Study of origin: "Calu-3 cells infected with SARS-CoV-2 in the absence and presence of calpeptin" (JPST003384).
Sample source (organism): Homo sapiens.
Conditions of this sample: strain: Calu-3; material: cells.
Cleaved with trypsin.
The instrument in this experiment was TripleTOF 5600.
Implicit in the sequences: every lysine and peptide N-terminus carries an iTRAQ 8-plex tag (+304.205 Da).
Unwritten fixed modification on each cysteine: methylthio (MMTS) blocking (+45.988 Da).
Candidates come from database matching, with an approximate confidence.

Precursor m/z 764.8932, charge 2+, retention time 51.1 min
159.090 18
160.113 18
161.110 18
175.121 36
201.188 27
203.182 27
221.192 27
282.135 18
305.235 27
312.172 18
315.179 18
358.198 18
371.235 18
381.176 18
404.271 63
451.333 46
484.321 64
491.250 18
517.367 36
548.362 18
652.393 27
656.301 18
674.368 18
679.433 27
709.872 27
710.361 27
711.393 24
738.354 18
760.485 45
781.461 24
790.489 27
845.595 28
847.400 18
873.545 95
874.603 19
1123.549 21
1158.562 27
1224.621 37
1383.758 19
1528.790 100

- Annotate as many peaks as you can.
  y1 = 175.12; y3 = 371.24; y4 = 484.32; y7 = 847.40; y9 = 1123.55; b7 = 1158.56; parent = 1528.79

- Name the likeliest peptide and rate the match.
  {"TFEVCDLPVR": 0.99}